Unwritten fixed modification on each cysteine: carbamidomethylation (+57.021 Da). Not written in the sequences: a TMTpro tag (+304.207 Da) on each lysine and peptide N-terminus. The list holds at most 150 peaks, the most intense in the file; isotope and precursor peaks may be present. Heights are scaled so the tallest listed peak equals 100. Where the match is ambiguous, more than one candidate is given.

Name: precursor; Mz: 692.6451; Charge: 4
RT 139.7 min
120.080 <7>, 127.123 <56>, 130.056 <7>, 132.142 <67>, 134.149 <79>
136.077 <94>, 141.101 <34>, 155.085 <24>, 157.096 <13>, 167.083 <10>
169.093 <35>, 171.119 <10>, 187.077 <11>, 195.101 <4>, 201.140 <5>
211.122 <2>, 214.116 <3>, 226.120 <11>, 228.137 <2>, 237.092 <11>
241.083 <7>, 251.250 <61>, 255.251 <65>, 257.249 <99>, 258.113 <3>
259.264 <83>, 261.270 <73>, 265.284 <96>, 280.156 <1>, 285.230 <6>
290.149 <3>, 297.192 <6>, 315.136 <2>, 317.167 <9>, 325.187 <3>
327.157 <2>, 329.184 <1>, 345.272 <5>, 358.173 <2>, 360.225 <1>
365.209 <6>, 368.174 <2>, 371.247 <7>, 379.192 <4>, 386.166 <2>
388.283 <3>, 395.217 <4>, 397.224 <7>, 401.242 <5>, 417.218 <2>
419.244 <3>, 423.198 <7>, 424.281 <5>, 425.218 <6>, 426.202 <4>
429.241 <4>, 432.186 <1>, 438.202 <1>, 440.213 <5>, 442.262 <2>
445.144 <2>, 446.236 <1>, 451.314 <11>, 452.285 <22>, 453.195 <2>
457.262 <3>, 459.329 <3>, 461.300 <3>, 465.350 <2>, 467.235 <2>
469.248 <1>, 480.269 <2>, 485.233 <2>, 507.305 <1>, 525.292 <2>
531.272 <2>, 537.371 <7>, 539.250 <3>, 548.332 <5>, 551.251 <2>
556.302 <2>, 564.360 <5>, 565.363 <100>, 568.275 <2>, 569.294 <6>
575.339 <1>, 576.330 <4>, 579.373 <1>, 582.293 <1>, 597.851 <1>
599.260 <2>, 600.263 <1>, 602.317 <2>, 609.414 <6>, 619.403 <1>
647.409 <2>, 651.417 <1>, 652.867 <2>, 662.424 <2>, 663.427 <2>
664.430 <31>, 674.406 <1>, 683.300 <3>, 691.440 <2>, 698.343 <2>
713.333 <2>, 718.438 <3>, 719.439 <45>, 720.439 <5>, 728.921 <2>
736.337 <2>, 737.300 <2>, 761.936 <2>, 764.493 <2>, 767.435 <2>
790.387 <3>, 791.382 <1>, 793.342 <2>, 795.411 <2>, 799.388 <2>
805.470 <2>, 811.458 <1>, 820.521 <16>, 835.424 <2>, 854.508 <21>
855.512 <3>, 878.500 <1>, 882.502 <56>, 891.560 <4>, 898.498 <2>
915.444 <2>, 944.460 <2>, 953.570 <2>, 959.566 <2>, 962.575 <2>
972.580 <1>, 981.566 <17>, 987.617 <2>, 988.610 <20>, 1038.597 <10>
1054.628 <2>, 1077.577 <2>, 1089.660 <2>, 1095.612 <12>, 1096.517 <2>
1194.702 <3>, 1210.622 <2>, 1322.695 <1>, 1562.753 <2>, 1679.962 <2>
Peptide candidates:
- FLPGYVGGVQEGAVTPAGVVNK	0.99
Chemical formula: C115[13C]14H205N27[15N]4O35; Intensity explained: 44%; Bonds covered: 15 of 21; Protein: 7-dehydrocholesterol reductase (Dhcr7, A0A9J7JLT9); Species: Cricetulus griseus; Residues whose order the peaks leave open: Q10-V14, G18-V19, V20-N21
Matched peaks: y1 = 451.314 | y3 = 664.430 | y5 = 820.521 | y6 = 891.560 | y7 = 988.610 | y8 = 1089.660 | b1 = 452.285 | b2 = 565.363 | b3 = 662.424 | b4 = 719.439 | b5 = 882.502 | b6 = 981.566 | b7 = 1038.597 | b8 = 1095.612 | b9 = 1194.702 | y2-NH3 = 548.332 | y3-NH3 = 647.409 | a1 = 424.281 | a2 = 537.371 | a5 = 854.508 | int. PAG = 226.120 | int. PAGV = 325.187 | int. GAVT = 329.184 | int. QEGA = 386.166 | imm. F = 120.080 | imm. Y = 136.077 | tag reporter = 127.123 | tag reporter = 132.142 | tag reporter = 134.149 | b3 13C = 663.427 | b4 13C = 720.439 | a5 13C = 855.512

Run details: The analysed material came from Cricetulus griseus. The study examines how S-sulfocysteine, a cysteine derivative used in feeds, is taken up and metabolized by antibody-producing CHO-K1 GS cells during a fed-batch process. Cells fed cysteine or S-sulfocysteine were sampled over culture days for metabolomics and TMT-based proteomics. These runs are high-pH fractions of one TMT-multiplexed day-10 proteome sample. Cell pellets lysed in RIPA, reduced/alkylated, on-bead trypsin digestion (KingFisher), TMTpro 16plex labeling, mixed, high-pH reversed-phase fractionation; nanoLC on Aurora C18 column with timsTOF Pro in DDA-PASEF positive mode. Recorded for this sample: run type: fraction series; strain: CHO-K1 GS; material: cells; extract: tryptic peptides, high pH reversed-phase fraction; fraction: fraction 4. The proteins underwent trypsin digestion. The instrument in this experiment was timsTOF Pro.